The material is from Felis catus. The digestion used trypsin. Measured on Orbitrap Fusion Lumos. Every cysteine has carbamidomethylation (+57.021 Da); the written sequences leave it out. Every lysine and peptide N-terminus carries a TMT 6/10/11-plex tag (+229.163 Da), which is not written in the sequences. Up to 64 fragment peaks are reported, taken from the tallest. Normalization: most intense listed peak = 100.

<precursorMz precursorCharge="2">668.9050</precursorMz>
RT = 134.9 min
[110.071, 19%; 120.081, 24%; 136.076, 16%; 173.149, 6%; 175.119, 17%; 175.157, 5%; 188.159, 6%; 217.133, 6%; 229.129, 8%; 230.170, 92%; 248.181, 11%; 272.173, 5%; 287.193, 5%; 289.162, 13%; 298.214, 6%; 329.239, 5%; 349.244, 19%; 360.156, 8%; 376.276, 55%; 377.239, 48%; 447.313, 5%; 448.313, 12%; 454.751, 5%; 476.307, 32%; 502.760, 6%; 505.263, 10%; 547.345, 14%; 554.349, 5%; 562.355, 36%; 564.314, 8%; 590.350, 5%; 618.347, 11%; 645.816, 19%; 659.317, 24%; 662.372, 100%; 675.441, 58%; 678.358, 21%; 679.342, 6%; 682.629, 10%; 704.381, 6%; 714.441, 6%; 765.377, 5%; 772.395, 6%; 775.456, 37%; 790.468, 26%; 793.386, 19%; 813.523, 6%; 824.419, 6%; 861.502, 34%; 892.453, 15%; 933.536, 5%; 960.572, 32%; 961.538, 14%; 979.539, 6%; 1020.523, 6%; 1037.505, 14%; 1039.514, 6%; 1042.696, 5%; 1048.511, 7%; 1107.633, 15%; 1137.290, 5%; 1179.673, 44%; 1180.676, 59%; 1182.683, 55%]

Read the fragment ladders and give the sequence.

Precursor neutral mass is 1335.795 Da (m/z 668.9050, charge state 2+).

With water plus a proton (19.018) as the starting point, the y ladder from the C-terminus reads:
y1 376.276: +357.258 = K(+229.16)
y2 562.355: +186.079 = W
y3 675.441: +113.086 = L/I
y4 790.468: +115.027 = D
y5 861.502: +71.034 = A
y6 960.572: +99.070 = V
Gap between the last y ion and the whole peptide (MH+): 376.23 = F with the terminal +229.16

b ladder, read from the N-terminal end, beginning with a proton (1.007):
b1 377.239: +376.232 = F with the terminal +229.16
b2 476.307: +99.068 = V
b3 547.345: +71.038 = A
b4 662.372: +115.027 = D
b5 775.456: +113.084 = L/I
b6 961.538: +186.082 = W
MH+ minus water minus the last b ion: 357.25 = K(+229.16)

It matches FVADLWK, which is 1335.796 Da by calculation. Note that the steps do not separate L from I.

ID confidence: very strong, 99%
Ions assigned: Imm-F 120.08 | intact tag 230.17 | a(1)+ 349.24 | y(1)+ 376.28 | b(1)+ 377.24 | a(2)+ 448.31 | b(2)+ 476.31 | b(3)+ 547.35 | y(2)+ 562.36 | b(4)+ 662.37 | y(3)+ 675.44 | b(5)+ 775.46 | y(4)+ 790.47 | y(5)+ 861.50 | a(6)+ 933.54 | y(6)+ 960.57 | b(6)+ 961.54